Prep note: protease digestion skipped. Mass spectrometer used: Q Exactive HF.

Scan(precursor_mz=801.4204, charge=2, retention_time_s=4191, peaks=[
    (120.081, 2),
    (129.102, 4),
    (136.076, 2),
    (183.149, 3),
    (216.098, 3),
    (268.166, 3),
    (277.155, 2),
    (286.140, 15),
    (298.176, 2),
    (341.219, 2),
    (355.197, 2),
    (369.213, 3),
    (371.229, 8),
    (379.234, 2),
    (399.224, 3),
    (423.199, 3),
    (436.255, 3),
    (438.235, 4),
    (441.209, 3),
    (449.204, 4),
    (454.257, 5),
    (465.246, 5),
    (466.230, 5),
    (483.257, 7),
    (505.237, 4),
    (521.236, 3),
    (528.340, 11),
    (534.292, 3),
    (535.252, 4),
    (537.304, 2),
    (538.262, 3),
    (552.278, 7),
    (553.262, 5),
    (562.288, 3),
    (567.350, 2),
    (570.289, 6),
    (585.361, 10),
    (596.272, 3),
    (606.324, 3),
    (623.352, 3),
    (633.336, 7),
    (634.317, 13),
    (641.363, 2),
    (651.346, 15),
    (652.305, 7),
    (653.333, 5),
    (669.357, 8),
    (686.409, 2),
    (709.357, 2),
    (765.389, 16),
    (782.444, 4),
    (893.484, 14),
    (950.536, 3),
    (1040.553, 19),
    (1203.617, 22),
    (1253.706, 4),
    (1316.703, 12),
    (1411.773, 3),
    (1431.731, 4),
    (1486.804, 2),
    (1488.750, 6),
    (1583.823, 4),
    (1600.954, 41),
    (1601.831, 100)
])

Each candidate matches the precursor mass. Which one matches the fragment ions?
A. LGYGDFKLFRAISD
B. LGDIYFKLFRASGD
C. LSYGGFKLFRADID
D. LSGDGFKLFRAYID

Option: B; peptide: LGDIYFKLFRASGD. The counts of b and y ions that match are 3 for A, 16 for B, 1 for C and 2 for D.

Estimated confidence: high, 99%
Peak assignments: 120.081 = imm F, 136.076 = imm Y, 216.098 = ASG internal, 286.140 = b3, 371.229 = a4, 399.224 = b4, 449.204 = GDIY internal, 505.237 = y5, 534.292 = a5, 562.288 = b5, 652.305 = y6, 709.357 = b6, 765.389 = y7, 893.484 = y8, 950.536 = b8, 1040.553 = y9, 1203.617 = y10, 1253.706 = b10, 1316.703 = y11, 1411.773 = b12, 1431.731 = y12, 1488.750 = y13, 1601.831 = precursor